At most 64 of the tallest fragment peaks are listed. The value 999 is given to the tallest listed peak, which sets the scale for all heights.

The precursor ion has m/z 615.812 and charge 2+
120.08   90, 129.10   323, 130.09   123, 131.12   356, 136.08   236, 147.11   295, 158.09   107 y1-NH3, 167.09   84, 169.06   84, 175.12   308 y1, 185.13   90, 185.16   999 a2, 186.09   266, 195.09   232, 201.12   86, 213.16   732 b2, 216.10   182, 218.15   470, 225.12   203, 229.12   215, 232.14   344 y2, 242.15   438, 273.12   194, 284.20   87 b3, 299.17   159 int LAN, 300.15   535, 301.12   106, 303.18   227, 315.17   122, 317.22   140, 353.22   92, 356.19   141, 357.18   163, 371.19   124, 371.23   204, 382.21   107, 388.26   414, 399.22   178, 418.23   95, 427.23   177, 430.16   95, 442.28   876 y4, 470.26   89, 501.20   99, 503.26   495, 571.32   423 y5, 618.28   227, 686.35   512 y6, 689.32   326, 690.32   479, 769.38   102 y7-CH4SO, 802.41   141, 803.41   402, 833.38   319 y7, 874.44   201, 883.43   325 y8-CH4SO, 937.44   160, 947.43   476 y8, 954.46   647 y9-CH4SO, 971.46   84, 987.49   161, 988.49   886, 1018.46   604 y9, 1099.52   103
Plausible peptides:
- VLANM(ox)DEPIGR, 99%
Modifications: oxidation on M5; Elemental formula: C51H87N15O18S; Monoisotopic mass: 1229.6074 Da; Explained intensity: 40%; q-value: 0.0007; Measured neutral mass: 1229.609 Da; Residues the ladder does not order: V1-L2, P8-I9

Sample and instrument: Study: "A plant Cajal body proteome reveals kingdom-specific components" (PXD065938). Sampled organism(s): Nicotiana benthamiana. enzyme=trypsin. The peak lists were processed by MaxQuant, which moves fragments of known charge to their 1+ m/z.